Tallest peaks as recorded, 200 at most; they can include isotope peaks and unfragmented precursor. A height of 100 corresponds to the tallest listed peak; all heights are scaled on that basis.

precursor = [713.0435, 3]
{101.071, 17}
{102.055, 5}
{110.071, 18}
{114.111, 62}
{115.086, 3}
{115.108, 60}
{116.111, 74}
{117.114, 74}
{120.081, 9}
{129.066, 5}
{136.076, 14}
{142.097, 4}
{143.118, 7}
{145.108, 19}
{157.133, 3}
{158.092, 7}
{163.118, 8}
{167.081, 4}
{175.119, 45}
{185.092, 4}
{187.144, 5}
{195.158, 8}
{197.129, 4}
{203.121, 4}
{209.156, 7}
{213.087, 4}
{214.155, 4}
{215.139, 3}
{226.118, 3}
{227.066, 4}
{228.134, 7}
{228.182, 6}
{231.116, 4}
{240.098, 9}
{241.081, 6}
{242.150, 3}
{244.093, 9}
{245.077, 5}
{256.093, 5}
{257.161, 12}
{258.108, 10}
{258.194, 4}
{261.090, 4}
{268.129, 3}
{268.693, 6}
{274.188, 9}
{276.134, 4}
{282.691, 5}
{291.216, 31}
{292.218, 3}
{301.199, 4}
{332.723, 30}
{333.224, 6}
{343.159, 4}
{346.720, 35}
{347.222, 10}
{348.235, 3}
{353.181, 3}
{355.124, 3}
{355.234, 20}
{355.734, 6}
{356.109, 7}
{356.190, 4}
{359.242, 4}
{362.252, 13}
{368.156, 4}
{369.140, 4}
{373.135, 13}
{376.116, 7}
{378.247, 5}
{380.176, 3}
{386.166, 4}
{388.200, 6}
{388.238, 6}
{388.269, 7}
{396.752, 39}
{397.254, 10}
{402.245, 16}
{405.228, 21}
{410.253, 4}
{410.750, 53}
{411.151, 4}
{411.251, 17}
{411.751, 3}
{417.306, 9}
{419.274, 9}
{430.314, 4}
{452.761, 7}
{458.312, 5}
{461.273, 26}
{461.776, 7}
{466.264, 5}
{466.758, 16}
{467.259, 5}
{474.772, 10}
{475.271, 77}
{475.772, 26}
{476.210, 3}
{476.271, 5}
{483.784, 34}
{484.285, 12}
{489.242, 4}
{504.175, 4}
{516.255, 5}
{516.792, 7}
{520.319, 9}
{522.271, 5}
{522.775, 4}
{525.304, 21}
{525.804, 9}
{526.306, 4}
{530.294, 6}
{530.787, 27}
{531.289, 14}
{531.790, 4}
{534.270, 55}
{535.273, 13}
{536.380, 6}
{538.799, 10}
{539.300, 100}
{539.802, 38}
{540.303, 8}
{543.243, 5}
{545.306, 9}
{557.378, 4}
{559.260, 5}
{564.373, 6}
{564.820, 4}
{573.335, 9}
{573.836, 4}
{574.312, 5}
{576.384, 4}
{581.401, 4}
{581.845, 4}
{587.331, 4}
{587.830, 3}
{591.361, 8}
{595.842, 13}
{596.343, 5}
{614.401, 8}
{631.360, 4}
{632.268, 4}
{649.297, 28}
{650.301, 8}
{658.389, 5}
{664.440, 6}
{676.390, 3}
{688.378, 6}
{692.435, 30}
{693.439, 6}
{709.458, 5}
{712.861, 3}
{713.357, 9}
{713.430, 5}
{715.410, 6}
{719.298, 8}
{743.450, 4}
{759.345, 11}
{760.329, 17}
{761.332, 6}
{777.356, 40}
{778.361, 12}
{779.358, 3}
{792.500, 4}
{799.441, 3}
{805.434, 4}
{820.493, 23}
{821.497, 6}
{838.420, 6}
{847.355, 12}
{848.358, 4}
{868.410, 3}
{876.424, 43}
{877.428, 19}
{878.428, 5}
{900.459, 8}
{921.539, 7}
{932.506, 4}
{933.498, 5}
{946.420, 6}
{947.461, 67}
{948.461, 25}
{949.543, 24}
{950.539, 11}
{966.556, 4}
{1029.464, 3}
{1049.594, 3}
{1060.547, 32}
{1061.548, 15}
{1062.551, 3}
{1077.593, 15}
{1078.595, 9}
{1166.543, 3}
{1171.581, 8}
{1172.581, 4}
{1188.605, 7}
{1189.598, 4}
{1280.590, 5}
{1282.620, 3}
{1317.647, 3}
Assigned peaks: 101.071 = imm Q, 102.055 = imm E, 114.111 = reporter, 115.108 = reporter, 116.111 = reporter, 117.114 = reporter, 120.081 = imm F, 145.108 = cleaved tag, 158.092 = y1-NH3, 175.119 = y1, 203.121 = internal MV-CO, 209.156 = b1^2, 214.155 = internal QL-CO, 227.066 = internal DE-H2O, 228.134 = internal VQ, 231.116 = internal MV, 240.098 = internal QE-H2O, 242.150 = internal QL, 244.093 = internal QD, 245.077 = internal DE, 257.161 = y2-NH3, 258.108 = internal QE, 261.090 = internal EM, 274.188 = y2, 276.134 = internal FQ, 282.691 = b2^2, 343.159 = internal VQD, 346.720 = b3^2, 347.222 = b3^2 M+1, 355.124 = internal QDE-H2O, 368.156 = internal QQE-H2O, 373.135 = internal QDE, 376.116 = internal DEM, 380.176 = y6-H2O^2, 386.166 = internal QQE, 388.200 = y3-NH3, 405.228 = y3, 410.750 = b4^2, 411.251 = b4^2 M+1, 411.751 = b4^2 M+2, 417.306 = b1, 466.264 = b5-H2O^2, 466.758 = b5-NH3^2, 467.259 = b5-NH3^2 M+1, 475.271 = b5^2, 475.772 = b5^2 M+1, 476.271 = b5^2 M+2, 504.175 = internal QDEM, 516.255 = y4-H2O, 530.294 = b6-H2O^2, 534.270 = y4, 535.273 = y4 M+1, 536.380 = a2, 539.300 = b6^2, 539.802 = b6^2 M+1, 540.303 = b6^2 M+2, 564.373 = b2, 587.331 = b7-NH3^2, 587.830 = b7-NH3^2 M+1, 595.842 = b7^2, 596.343 = b7^2 M+1, 631.360 = b8^2, 632.268 = y5-NH3, 649.297 = y5, 650.301 = y5 M+1, 664.440 = a3, 692.435 = b3, 693.439 = b3 M+1, 759.345 = y6-H2O, 760.329 = y6-NH3, 761.332 = y6-NH3 M+1, 777.356 = y6, 778.361 = y6 M+1, 779.358 = y6 M+2, 792.500 = a4, 820.493 = b4, 821.497 = b4 M+1, 876.424 = y7, 877.428 = y7 M+1, 878.428 = y7 M+2, 921.539 = a5, 932.506 = b5-NH3, 947.461 = y8, 948.461 = y8 M+1, 949.543 = b5, 950.539 = b5 M+1, 1049.594 = a6, 1060.547 = y9, 1061.548 = y9 M+1, 1062.551 = y9 M+2, 1077.593 = b6, 1078.595 = b6 M+1, 1171.581 = y10-NH3, 1172.581 = y10-NH3 M+1, 1188.605 = y10, 1189.598 = y10 M+1, 1317.647 = y11
ID: (itraq4)-K(itraq4)FQQEQLAVQDEMVR (high, 90%)
Modified residues: an iTRAQ 4-plex tag on the N-terminus and an iTRAQ 4-plex tag on K1
Error: -7.2 ppm
Cleavages seen: 14 of 14
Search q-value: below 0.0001
Protein: MICOS complex subunit Mic25 (Chchd6, Q91VN4)
Taxon: Mus musculus
Neutral mass: 2136.109 Da
Order taken from the database: none

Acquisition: Species: Mus musculus. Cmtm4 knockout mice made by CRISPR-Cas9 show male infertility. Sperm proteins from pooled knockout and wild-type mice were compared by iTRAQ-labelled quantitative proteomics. Sample details: material: sperm; itraq mix: Cmtm4 knockout and wild type. Digestion was done with trypsin. Spectrometer: Q Exactive.